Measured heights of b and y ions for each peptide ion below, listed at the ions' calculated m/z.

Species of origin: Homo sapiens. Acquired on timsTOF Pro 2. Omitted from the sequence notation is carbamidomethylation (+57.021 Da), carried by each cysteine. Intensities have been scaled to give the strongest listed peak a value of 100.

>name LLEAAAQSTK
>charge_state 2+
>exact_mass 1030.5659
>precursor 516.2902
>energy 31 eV
#Mass,RA %,ion
918.49,51.8,y9
805.41,100.0,y8
676.36,84.4,y7
605.33,95.2,y6
569.33,42.3,b6
534.29,49.1,y5
498.29,23.6,b5
463.25,52.2,y4
427.26,28.6,b4
356.22,42.3,b3
335.19,29.1,y3
227.18,2.2,b2
//

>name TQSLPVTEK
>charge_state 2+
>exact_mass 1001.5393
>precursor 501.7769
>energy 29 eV
#Mass,RA %,ion
901.50,27.5,y8
856.44,15.1,b8
773.44,100.0,y7
686.41,28.0,y6
573.32,60.2,y5
377.20,28.2,y3
317.15,15.4,b3
230.11,30.3,b2
//

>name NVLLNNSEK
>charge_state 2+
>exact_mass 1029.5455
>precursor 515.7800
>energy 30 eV
#Mass,RA %,ion
916.51,19.5,y8
817.44,100.0,y7
704.36,48.2,y6
591.27,28.7,y5
477.23,40.9,y4
363.19,21.8,y3
//

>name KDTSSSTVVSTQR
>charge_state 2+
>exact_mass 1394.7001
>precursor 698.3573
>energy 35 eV
#Mass,RA %,ion
1267.61,65.1,y12
1152.59,15.1,y11
1051.54,52.6,y10
964.51,57.9,y9
877.47,71.0,y8
806.39,67.1,b8
790.44,34.2,y7
689.39,65.8,y6
590.33,64.5,y5
491.26,100.0,y4
432.21,44.1,b4
//

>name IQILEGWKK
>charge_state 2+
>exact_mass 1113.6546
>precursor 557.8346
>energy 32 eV
#Mass,RA %,ion
1001.58,39.9,y8
968.56,32.4,b8
873.52,100.0,y7
840.46,16.9,b7
760.44,37.5,y6
654.38,26.3,b6
647.35,37.5,y5
518.31,54.7,y4
461.29,33.0,y3
355.23,37.0,b3
275.21,21.7,y2
242.15,34.6,b2
//

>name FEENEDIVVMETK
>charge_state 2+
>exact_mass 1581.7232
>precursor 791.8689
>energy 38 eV
#Mass,RA %,ion
1335.58,31.0,b11
1306.62,51.9,y11
1177.58,40.0,y10
1075.49,46.7,b9
1063.53,23.3,y9
976.43,5.2,b8
934.49,31.9,y8
877.36,58.1,b7
819.46,4.8,y7
764.27,49.0,b6
706.38,65.7,y6
649.25,61.4,b5
607.31,49.5,y5
508.24,100.0,y4
406.16,34.3,b3
277.12,63.8,b2
//